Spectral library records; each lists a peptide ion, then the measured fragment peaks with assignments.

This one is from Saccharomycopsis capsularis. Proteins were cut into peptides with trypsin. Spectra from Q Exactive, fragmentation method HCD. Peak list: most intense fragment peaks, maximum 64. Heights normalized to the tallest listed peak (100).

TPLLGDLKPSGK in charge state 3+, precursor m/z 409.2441
101.108[2] "K immonium"|102.668[2]|110.071[4]|120.080[6]|129.092[3]|129.102[100] "y1-H2O"|130.086[9] "y1-NH3"|136.076[3]|143.118[4]|147.112[10] "y1"
153.102[3]|155.081[4]|159.091[2]|166.086[4]|167.081[4] "int(PS-H2O)"|171.112[16] "a2"|172.091[2]|175.119[4]|183.148[32] "int(PL-CO)"|185.092[4] "int(PS)"
186.123[6] "y2-H2O"|194.613[6] "y4++"|199.108[9] "b2"|199.180[21] "int(LL-CO)"|200.138[3]|204.133[12] "y2"|211.144[25] "int(PL)"|224.101[2]|227.175[5] "int(LL)"|242.186[6] "int(LK)"
258.661[3] "y5++"|260.121[4]|266.369[2]|267.975[2]|286.139[10] "int(LGD)"|291.165[14] "y3"|294.180[6] "b3-H2O"|312.191[7] "b3"|315.203[12] "y6++"|324.228[3] "int(PLL)"
352.190[3]|370.207[7] "y4-H2O"|371.226[4]|375.560[5] "y11+++"|383.189[2]|388.218[57] "y4"|399.225[4] "int(LLGD)"|401.226[10] "y8++"|419.241[2]|450.270[3]
457.765[9] "y9++"|460.266[2]|484.305[2]|496.274[7] "int(PLLGD)"|497.286[3]|514.306[6] "y10++"|516.310[5] "y5"|589.307[2]|597.319[3] "b6"|629.393[6] "y6"
744.421[2] "y7"|801.444[11] "y8"|886.086[3]|1043.465[2]
Confidence: confident